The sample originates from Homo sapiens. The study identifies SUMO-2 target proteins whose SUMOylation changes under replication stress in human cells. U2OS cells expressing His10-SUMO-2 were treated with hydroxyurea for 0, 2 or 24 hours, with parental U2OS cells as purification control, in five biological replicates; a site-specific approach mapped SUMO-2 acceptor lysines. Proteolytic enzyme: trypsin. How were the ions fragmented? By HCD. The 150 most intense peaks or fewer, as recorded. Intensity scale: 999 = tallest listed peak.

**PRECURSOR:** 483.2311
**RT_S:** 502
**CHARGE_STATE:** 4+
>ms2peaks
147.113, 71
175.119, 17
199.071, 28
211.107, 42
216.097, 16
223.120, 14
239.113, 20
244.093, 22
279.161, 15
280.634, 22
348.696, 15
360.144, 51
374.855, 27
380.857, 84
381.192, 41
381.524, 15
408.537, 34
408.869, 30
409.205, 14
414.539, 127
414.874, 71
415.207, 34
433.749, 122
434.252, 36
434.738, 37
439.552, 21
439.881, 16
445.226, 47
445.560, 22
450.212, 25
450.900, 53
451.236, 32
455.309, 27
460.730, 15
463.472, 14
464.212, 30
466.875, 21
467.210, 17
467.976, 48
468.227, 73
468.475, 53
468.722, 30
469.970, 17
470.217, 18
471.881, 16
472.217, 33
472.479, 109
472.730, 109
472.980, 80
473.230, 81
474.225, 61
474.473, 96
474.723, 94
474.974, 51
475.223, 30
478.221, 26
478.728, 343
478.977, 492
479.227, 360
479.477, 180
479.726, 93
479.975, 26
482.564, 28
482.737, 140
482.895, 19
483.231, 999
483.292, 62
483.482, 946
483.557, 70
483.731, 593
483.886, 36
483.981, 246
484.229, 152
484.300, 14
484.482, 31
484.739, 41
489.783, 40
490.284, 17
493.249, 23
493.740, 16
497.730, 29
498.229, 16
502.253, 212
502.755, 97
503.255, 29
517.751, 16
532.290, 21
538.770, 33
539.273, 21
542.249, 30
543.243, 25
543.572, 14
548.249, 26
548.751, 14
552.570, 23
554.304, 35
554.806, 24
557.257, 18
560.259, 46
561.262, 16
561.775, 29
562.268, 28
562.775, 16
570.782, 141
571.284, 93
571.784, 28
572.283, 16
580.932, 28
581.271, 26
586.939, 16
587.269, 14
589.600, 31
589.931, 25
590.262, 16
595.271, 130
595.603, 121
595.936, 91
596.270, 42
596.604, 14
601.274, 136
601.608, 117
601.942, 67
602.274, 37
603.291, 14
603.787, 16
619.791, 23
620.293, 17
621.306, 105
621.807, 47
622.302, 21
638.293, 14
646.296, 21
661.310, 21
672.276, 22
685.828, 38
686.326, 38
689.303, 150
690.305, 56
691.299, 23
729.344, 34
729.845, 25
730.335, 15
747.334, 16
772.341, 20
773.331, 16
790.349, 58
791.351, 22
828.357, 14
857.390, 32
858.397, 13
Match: [Carbamyl]-RC[Carbamidomethyl]LSETHGEREPC[Carbamidomethyl]KK
Chance of being right: 99%
Also possible: none
Formula: C76H128N28O27S2
Theoretical neutral mass: 1928.8945 Da
Bonds covered: 9 of 14
Source protein: E3 SUMO-protein ligase CBX4 (CBX4, O00257)
Position in protein: 412-426
Organism: Homo sapiens
Assignments:
mz,ion
147.113,y1
532.290,y4
502.253,y8++
570.782,y9++
380.857,y9+++
621.306,y10++
414.539,y10+++
685.828,y11++
729.344,y12++
360.144,b2
560.259,b4
280.634,b4++
689.303,b5
790.349,b6
464.212,b7++
466.875,b11+++
828.357,b13++
552.570,b13+++
595.271,b14+++
493.249,y8-H2O++
493.740,y8-NH3++
561.775,y9-H2O++
562.268,y9-NH3++
857.390,y14-NH3++
542.249,b4-H2O
672.276,b5-NH3
772.341,b6-H2O
773.331,b6-NH3
691.299,b11-NH3++
661.310,a5
478.728,parent-H2O++++
478.977,parent-NH3++++
483.231,parent++++
239.113,internal TH
472.217,internal GERE
381.192,y9+++ iso1
381.524,y9+++ iso2
414.874,y10+++ iso1
415.207,y10+++ iso2
467.210,b11+++ iso1
479.227,parent-NH3++++ iso1
479.477,parent-NH3++++ iso2
479.726,parent-NH3++++ iso3
483.482,parent++++ iso1
483.731,parent++++ iso2
483.981,parent++++ iso3
502.755,y8++ iso1
503.255,y8++ iso2
561.262,b4 iso1
562.775,y9-NH3++ iso1
571.284,y9++ iso1
571.784,y9++ iso2
572.283,y9++ iso3
595.603,b14+++ iso1
595.936,b14+++ iso2
596.270,b14+++ iso3
621.807,y10++ iso1
686.326,y11++ iso1
690.305,b5 iso1
729.845,y12++ iso1
791.351,b6 iso1